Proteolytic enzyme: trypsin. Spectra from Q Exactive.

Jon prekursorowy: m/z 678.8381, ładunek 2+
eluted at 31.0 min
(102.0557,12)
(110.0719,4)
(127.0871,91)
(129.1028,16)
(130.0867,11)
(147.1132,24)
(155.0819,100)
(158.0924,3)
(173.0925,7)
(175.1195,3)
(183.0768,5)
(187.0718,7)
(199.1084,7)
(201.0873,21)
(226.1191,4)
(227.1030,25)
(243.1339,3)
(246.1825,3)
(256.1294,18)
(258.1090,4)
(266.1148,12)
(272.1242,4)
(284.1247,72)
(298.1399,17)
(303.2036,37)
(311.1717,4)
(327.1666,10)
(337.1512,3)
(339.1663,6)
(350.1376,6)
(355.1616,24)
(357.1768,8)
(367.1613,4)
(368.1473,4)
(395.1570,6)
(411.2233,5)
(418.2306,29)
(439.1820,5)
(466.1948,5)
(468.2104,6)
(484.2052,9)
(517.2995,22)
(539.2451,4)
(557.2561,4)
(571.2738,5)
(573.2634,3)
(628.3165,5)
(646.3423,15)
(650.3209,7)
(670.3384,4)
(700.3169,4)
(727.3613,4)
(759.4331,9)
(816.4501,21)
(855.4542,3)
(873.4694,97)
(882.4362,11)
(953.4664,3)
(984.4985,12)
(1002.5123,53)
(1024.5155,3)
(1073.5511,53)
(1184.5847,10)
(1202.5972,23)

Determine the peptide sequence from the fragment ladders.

With m/z 678.8381 and charge 2+, the precursor has a neutral mass of 1355.662 Da.

Stepping through the y ions from the C-terminus, beginning from water plus a proton (19.018):
y1 147.1132: +128.0954 = K
y2 246.1825: +99.0693 = V
y3 303.2036: +57.0211 = G
y4 418.2306: +115.0270 = D
y5 517.2995: +99.0689 = V
y6 646.3423: +129.0428 = E
y7 759.4331: +113.0908 = L/I
y8 816.4501: +57.0170 = G
y9 873.4694: +57.0193 = G
y10 1002.5123: +129.0429 = E
y11 1073.5511: +71.0388 = A
y12 1202.5972: +129.0461 = E
Delta (MH+ - last y): 154.07 = possibly G + P

b ions, from the N-terminus, starting at a proton (1.007):
b2 155.0819: +154.0746 = possibly G + P
b3 284.1247: +129.0428 = E
b4 355.1616: +71.0369 = A
b5 484.2052: +129.0436 = E

That gives [154.0746 Da]EAEGGLEVDGVK; these steps do not settle the rest. Mass does not tell L from I, so L stands for either.

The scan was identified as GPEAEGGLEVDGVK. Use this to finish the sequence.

154.0746 = GP (calculated 154.074)
Peptide mass: 1355.657 Da (calculated).

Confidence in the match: 0.99
Ion assignments: 155.0819 [b2], 873.4694 [y9], 127.0871 [a2], 284.1247 [b3], 1002.5123 [y10], 1073.5511 [y11], 303.2036 [y3], 418.2306 [y4], 227.1030 [int(PE)], 147.1132 [y1], 355.1616 [b4], 1202.5972 [y12], 517.2995 [y5], 201.0873 [int(EA)], 816.4501 [y8], 256.1294 [a3], 298.1399 [int(PEA)], 129.1028 [y1-H2O], 646.3423 [y6], 266.1148 [b3-H2O], 102.0557 [immonium E], 984.4985 [y10-H2O], 130.0867 [y1-NH3], 1184.5847 [y12-H2O], 327.1666 [a4], 484.2052 [b5], 759.4331 [y7], 357.1768 [int(EGGL)], 187.0718 [int(EG)], 173.0925 [int(EA-CO)], 650.3209 [y13²⁺], 199.1084 [int(PE-CO)], 466.1948 [b5-H2O], 183.0768 [int(EA-H2O)], 258.1090 [int(AEG)], 272.1242 [int(VDG)], 337.1512 [b4-H2O], 246.1825 [y2], 243.1339 [int(LE)], 855.4542 [y9-H2O]